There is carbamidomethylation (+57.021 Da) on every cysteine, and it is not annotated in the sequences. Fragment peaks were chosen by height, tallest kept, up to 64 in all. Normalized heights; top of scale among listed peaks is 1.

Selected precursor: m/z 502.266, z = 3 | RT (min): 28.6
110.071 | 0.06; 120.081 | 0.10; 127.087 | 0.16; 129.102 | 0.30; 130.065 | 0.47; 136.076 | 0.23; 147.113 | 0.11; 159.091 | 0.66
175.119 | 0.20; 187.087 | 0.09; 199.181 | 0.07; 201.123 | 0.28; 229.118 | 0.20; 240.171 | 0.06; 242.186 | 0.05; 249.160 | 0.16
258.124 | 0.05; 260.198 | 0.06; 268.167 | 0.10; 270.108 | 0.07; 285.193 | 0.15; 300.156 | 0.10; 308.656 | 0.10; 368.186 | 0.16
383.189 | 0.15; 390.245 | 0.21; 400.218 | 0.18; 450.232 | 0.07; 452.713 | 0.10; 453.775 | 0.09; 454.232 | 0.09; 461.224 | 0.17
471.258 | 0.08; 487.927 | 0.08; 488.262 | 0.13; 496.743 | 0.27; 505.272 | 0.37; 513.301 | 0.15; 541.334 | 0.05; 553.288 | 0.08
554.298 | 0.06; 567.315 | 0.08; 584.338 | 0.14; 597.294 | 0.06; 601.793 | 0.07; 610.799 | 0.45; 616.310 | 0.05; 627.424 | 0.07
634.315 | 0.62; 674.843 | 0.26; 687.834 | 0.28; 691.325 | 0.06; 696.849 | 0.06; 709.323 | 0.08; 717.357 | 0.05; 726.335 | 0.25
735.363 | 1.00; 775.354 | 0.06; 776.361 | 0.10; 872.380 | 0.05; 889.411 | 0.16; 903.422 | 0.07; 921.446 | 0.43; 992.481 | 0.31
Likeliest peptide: SAQILASALAEM(+15.99)QR (prob. 0.90)
Mods: oxidation on M12
Calculated mass: 1503.7715 Da
Intensity explained: 22%
Bond coverage: 4 of 13
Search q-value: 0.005
From protein: Matrix metalloproteinase-15 (MMP15, P51511)
Species: Homo sapiens
Precursor neutral mass: 1503.776 Da
Order not fixed by the main ion series: S1-I4, S7-Q13
Fragment ions:
- 921.446: y(8)
- 992.481: y(9)
- 496.743: y(9)(2+)
- 175.119: y(1)
- 400.218: b(4)
- 461.224: y(8)(2+)
- 383.189: b(4)-NH3
- 513.301: b(5)
- 584.338: b(6)
- 452.713: y(8)-NH3(2+)
- 553.288: y(10)(2+)
- 567.315: b(6)-NH3
- 903.422: y(8)-H2O
- 270.108: b(3)-NH3

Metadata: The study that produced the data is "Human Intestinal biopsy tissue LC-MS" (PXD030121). Organism: Homo sapiens. Proteins were proteolysed with trypsin. The fragmentation method was HCD, and the measurements were made on Orbitrap Exploris 480.